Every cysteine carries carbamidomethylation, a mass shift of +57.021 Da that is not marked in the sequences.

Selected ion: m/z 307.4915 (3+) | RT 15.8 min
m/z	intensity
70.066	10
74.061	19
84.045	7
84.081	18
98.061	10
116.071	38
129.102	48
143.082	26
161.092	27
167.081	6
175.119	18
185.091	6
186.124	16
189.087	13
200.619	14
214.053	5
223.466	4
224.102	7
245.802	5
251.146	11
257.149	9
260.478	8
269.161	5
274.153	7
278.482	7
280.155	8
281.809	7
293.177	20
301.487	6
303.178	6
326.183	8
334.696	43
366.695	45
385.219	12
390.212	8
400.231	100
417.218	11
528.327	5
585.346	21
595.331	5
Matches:
1. STM(+15.99)GKPQR (almost certain, 99%)
Calculated mass: 919.4546 Da
Precursor mass error: -2.0 ppm
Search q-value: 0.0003
Source protein: Large ribosomal subunit protein uL1 (RPL10A, P62906)
Order not shown by the fragments: none
Marked peaks: [(70.066, "imm. P"), (74.061, "imm. T"), (84.045, "imm. Q-NH3"), (84.081, "imm. K-NH3"), (161.092, "a_2+"), (175.119, "y_1+"), (186.124, "GK internal"), (189.087, "b_2+"), (200.619, "y_3++"), (278.482, "y_7+++"), (293.177, "y_5++"), (301.487, "precursor-H2O+++"), (303.178, "y_2+"), (334.696, "y_6-CH4SO++"), (366.695, "y_6++"), (385.219, "y_7-CH4SO++"), (400.231, "y_3+"), (417.218, "y_7++"), (528.327, "y_4+"), (585.346, "y_5+")]

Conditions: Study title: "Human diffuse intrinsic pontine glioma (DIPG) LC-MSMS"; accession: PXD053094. Organism of origin: Homo sapiens. The study examines how H3.3K27M oncohistones drive CREB5/ID1 expression to sustain stem-like states in diffuse intrinsic pontine glioma cells, and how CREB5 cooperates with BRG1. Flag-tag immunoprecipitation coupled with mass spectrometry was used to identify interaction partners of a Flag-tagged bait, compared with an empty-vector control. Recorded for this sample: material: anti-Flag immunoprecipitate from whole-cell lysate; extract: Flag affinity pull-down, SDS-PAGE gel bands. Cleavage enzyme: trypsin. Acquisition details: instrument Q Exactive HF, fragmentation HCD.